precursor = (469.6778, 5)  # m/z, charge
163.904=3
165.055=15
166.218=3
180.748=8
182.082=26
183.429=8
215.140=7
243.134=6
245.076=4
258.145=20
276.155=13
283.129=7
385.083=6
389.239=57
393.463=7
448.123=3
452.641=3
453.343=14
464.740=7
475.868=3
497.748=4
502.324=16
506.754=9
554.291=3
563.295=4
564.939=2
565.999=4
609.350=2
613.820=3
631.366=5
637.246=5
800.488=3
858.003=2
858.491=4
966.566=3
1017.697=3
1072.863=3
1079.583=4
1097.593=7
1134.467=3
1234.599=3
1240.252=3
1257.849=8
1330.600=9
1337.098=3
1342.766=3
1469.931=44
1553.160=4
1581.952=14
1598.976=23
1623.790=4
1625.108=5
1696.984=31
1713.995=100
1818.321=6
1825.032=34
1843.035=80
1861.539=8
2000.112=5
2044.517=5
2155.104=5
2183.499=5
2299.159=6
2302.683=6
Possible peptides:
1. KKKKKKNVKFPDEDEILEK | 90%
PTMs: none
Calculated mass: 2343.3526 Da
Mass error: +0.0 ppm
Matched intensity: 64%
Bonds covered: 7 of 18
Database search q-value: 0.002
Species: Homo sapiens
Observed mass: 2343.353 Da
Order not shown by the fragments: K1-F10, P11-D12, E18-K19
Fragment assignments: 215.140 int. EI-CO, 243.134 int. EI, 245.076 int. DE, 258.145 y2-H2O, 276.155 y2, 389.239 y3, 502.324 y4, 631.366 y5, 1257.849 b10, 1469.931 b12, 1581.952 b13-NH3, 1598.976 b13, 1696.984 b14-NH3, 1713.995 b14, 1825.032 b15-H2O, 1843.035 b15

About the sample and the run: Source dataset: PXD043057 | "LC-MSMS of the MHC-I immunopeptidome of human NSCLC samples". organism=Homo sapiens. The sample: material: lung tumor tissue; clinical group: non-small cell lung carcinoma; extract: MHC class I immunoprecipitation (W6/32), eluted peptides. Data were acquired on peptides that had not been treated with a protease. Analysis was carried out on orbitrap.